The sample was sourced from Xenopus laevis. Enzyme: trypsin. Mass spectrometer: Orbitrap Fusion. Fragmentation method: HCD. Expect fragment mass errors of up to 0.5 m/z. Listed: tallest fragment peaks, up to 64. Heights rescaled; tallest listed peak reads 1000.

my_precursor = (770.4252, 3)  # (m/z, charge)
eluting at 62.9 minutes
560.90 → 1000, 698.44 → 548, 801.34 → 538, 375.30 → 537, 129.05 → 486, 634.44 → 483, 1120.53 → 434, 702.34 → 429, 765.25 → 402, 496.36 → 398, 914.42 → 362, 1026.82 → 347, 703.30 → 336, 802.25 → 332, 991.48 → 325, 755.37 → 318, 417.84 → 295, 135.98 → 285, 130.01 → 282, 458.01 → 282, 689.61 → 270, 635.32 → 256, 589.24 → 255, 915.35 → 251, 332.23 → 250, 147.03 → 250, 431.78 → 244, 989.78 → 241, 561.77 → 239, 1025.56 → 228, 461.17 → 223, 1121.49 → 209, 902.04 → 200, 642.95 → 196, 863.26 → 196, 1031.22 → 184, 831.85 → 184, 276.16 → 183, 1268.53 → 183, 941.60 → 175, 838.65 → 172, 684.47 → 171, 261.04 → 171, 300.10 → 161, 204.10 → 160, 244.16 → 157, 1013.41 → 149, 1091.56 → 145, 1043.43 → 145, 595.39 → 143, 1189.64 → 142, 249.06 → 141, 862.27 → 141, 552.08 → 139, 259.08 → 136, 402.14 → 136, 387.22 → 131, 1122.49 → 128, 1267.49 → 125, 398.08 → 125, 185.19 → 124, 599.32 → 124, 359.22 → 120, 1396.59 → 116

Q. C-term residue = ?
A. Lysine, written K.

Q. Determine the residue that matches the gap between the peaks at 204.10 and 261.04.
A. The difference is 56.94, which corresponds to glycine (G), residue mass 57.02.

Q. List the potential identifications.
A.
1. VRHIENLEEFQLVLKEAGGK, confident, 99%

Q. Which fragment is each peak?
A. 147.03 = y(1), 204.10 = y(2), 261.04 = y(3), 332.23 = y(4), 461.17 = y(5), 589.24 = y(6), 702.34 = y(7), 801.34 = y(8), 914.42 = y(9), 458.01 = y(9)++, 1189.64 = y(11), 595.39 = y(11)++, 375.30 = b(6)++, 431.78 = b(7)++, 991.48 = b(8), 496.36 = b(8)++, 1120.53 = b(9), 560.90 = b(9)++, 1267.49 = b(10), 634.44 = b(10)++, 698.44 = b(11)++, 755.37 = b(12)++, 989.78 = b(16)++, 129.05 = y(1)-H2O or b(2)++, 802.25 = y(8) 13C, 915.35 = y(9) 13C, 1121.49 = b(9) 13C

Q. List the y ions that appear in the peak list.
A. y1, y2, y3, y4, y5, y6, y7, y8, y9 and y11.